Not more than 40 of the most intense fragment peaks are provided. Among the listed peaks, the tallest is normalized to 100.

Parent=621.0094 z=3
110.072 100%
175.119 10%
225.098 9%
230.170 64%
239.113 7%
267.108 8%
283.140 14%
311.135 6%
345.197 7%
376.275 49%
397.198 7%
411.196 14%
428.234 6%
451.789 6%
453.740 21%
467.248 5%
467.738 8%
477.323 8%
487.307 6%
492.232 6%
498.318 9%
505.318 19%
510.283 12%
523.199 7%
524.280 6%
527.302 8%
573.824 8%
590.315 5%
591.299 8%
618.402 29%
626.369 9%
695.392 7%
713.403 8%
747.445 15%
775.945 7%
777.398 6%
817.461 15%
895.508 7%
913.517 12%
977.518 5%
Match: (tmt)-DM(ox)VVSLSHELEK(tmt)
Probability correct: 99%
Not ruled out: -
Modified residues: a TMT 6/10/11-plex tag on the N-terminus, oxidation on M2 and a TMT 6/10/11-plex tag on K12 | Error: -0.3 ppm | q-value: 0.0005 | Neutral mass: 1860.006 Da
Annotation:
- y1, 376.275
- y2, 505.318
- y3, 618.402
- y4, 747.445
- b1, 345.197
- b2, 492.232
- b3, 591.299
- b5, 777.398
- b7, 977.518
- y2-H2O, 487.307
- b2-CH4SO, 428.234
- b3-CH4SO, 527.302
- b4-CH4SO, 626.369
- b5-CH4SO, 713.403
- b7-CH4SO, 913.517
- internal SH, 225.098
- internal HE-CO, 239.113
- internal HE, 267.108
- Imm-H, 110.072
- intact tag, 230.170

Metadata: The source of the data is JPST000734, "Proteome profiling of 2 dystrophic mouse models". Source organism: Mus musculus. Experimental condition: strain: C57BL/6 background; material: tibialis anterior muscle; health: mixed: healthy and Duchenne muscular dystrophy models; multiplexed genotypes: wild type, mdx, mdx52 (3 mice each); fraction: IEF fraction 57. The protease used was trypsin. The instrument was Q Exactive, and the fragmentation method was HCD.